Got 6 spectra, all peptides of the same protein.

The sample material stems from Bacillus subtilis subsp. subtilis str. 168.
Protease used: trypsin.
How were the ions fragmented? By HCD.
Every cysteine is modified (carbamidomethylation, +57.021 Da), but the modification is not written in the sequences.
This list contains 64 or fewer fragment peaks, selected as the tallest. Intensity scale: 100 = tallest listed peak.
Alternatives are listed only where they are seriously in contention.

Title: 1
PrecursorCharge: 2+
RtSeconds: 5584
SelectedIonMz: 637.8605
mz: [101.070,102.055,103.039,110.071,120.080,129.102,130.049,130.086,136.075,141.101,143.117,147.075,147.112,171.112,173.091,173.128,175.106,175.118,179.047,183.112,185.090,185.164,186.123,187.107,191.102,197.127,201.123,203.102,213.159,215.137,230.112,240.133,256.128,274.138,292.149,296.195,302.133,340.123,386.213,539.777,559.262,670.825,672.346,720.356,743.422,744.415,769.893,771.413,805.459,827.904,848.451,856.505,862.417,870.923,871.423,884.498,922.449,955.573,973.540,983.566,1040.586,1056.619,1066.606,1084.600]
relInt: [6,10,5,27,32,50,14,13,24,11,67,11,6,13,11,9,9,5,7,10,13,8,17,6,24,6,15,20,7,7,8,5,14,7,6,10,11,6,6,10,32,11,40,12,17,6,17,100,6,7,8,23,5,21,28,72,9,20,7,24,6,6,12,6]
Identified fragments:
771.413 b7+
884.498 b8+
672.346 b6+
559.262 b5+
191.102 y2+
983.566 b9+
856.505 a8+
955.573 a9+
743.422 a7+
1066.606 b10-H2O+
173.091 y2-H2O+
274.138 y3-H2O+
386.213 b7++
292.149 y3+
Potential peptides:
  VRGMDIVIVTTA - 0.99

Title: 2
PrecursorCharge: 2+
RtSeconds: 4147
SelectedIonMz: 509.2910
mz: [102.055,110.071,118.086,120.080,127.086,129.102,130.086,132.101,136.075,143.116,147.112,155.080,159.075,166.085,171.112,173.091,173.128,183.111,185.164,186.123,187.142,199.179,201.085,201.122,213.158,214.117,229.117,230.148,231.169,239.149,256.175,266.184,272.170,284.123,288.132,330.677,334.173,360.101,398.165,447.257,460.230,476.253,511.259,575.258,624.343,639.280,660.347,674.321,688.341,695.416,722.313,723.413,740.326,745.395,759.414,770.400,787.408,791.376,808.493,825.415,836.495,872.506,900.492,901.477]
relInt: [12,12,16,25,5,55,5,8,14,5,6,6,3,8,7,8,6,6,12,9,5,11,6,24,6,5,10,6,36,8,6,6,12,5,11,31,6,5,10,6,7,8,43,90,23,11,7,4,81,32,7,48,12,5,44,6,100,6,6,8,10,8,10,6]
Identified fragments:
787.408 b7+
575.258 b5+
688.341 b6+
723.413 b7-CH4SO+
759.414 a7+
511.259 b5-CH4SO+
231.169 y2+
624.343 b6-CH4SO+
118.086 y1+
288.132 b5++
900.492 b8+
836.495 b8-CH4SO+
239.149 b2-NH3+
460.230 b4+
660.347 a6+
901.477 y8-NH3+
256.175 b2+
213.158 y2-H2O+
Potential peptides:
  VRGM(ox)DIVIV - 0.99

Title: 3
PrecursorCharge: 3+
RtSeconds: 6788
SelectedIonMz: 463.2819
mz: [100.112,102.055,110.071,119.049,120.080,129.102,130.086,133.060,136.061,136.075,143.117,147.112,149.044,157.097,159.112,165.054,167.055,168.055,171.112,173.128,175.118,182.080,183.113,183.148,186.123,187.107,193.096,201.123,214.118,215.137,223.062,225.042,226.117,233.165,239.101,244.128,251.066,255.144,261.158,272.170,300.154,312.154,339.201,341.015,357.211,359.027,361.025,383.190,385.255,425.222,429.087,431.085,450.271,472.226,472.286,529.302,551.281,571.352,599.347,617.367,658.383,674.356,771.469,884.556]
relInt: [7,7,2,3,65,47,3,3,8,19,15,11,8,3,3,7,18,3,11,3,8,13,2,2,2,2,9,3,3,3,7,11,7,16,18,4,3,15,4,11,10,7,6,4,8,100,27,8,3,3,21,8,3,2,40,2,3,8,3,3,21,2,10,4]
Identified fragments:
120.080 immonium F
472.286 y4+
658.383 y6+
233.165 a2+
255.144 y2-NH3+
272.170 y2+
771.469 y7+
357.211 b6-NH3++
175.118 y1+
571.352 y5+
244.128 b4-NH3++
884.556 y8+
261.158 b2+
450.271 b8-NH3++
617.367 b5+
385.255 y3+
599.347 b5-H2O+
Potential peptides:
  FLDKLISVSLPR - 0.99

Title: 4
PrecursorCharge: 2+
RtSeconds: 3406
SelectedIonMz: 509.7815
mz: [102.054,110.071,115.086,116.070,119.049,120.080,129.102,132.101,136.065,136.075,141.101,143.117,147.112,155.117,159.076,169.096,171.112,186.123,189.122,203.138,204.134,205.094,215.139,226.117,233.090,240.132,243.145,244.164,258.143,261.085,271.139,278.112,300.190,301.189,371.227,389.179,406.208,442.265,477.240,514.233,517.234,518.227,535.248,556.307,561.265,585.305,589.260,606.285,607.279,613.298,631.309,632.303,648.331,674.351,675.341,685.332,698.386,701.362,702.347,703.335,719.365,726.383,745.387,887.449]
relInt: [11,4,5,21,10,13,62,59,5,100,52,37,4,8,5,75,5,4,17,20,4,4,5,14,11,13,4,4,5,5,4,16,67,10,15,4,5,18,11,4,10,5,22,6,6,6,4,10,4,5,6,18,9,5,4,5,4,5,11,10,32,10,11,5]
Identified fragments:
136.075 immonium Y
169.096 internal-AP
300.190 y3+
132.101 y1+
141.101 internal-AP-CO
719.365 b6+
535.248 b4+
203.138 y2+
442.265 internal-KEIA
278.112 b2+
371.227 y4+
240.132 internal-APA
102.054 immonium E
702.347 b6-NH3+
517.234 b4-H2O+
648.331 b5+
631.309 b5-NH3+
518.227 b4-NH3+
258.143 internal-KE
701.362 b6-H2O+
406.208 b3+
261.085 b2-NH3+
887.449 b8+
389.179 b3-NH3+
243.145 internal-NK
Potential peptides:
  YNKEIAPAL - 0.99

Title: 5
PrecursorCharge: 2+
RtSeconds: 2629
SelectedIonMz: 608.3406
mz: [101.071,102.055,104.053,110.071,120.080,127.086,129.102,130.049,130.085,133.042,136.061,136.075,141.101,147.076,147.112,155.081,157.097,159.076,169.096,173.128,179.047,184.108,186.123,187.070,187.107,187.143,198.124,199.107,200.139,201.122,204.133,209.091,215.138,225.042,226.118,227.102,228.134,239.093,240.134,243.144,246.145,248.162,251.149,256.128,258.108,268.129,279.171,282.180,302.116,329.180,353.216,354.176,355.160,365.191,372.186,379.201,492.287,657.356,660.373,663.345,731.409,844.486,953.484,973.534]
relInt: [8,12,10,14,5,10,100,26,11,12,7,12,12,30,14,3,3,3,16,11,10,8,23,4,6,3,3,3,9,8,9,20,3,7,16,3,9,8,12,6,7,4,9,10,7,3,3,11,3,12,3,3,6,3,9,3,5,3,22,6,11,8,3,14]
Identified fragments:
129.102 y1-H2O+
660.373 y6+
226.118 b2-NH3+
147.112 y1+
973.534 y9+
240.134 internal-APA
102.055 immonium E
282.180 internal-IAP
130.085 y1-NH3+
731.409 y7+
104.053 immonium M
372.186 b3+
844.486 y8+
243.144 b2+
355.160 b3-NH3+
492.287 y4+
248.162 y2+
379.201 y3+
354.176 b3-H2O+
353.216 internal-IAPA
Potential peptides:
  NKEIAPALMTK - 0.99

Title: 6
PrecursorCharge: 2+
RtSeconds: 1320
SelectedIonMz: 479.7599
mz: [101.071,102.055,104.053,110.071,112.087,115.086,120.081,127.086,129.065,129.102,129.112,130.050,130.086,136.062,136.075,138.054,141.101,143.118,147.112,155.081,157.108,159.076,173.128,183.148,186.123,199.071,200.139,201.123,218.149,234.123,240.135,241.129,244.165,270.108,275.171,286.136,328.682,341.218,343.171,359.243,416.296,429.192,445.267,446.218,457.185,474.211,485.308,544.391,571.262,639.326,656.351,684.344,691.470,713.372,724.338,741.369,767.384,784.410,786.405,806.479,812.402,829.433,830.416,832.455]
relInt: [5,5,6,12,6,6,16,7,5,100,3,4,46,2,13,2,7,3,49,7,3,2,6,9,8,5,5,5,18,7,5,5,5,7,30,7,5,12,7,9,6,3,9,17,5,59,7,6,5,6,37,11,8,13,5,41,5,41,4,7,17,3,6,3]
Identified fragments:
129.102 y1-H2O+
474.211 b4+
147.112 y1+
130.086 y1-NH3+
741.369 b7+
784.410 a8+
656.351 a6+
275.171 y3+
218.149 y2+
446.218 a4+
812.402 b8+
713.372 a7+
684.344 b6+
485.308 y5+
286.136 b5++
343.171 b3+
104.053 immonium M
112.087 immonium R-NH3
129.065 internal-GA
571.262 b5+
724.338 b7-NH3+
200.139 y2-H2O+
102.055 immonium E
201.123 y2-NH3+
457.185 b4-NH3+
101.071 internal-GA-CO
129.112 a1+
Potential peptides:
  REGMPIGAK - 0.99

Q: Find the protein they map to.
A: Large ribosomal subunit protein uL5 (rplE, P12877).

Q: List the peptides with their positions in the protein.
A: YNKEIAPAL (8-16), NKEIAPALMTK (9-19), REGMPIGAK (80-88), FLDKLISVSLPR (99-110), VRGMDIVIV (149-157), VRGMDIVIVTTA (149-160).

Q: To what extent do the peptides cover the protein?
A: The protein has 179 residues and they cover 45 of them (25%).